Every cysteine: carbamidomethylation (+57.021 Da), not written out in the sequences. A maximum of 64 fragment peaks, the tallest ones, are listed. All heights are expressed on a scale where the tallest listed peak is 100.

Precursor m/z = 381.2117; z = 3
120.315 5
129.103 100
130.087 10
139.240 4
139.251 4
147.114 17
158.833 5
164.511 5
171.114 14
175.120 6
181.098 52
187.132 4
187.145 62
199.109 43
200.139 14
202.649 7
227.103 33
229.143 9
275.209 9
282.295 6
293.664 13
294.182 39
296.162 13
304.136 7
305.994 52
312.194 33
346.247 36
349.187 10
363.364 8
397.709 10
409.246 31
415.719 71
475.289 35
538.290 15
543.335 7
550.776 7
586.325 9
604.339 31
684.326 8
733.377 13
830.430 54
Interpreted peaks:
129.103,y(1)-H2O
130.087,y(1)-NH3
147.114,y(1)
171.114,a(2)
181.098,b(2)-H2O
199.109,b(2)
200.139,internal AK
227.103,internal PE
229.143,y(4)-H2O²⁺
275.209,y(2)
293.664,y(5)-H2O²⁺
294.182,b(3)-H2O
312.194,b(3)
346.247,y(3)
409.246,b(4)
415.719,y(7)²⁺
475.289,y(4)
538.290,b(5)
586.325,y(5)-H2O
604.339,y(5)
684.326,internal PEEEAK
733.377,y(6)
830.430,y(7)
Candidate sequences: {"PTIPEEEAKK": "very strong"}
Formula: C50H84N12O18; Calculated mass: 1140.6027 Da; Precursor neutral mass: 1140.613 Da

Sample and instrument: Sample origin: Homo sapiens. Fragmentation was carried out by HCD.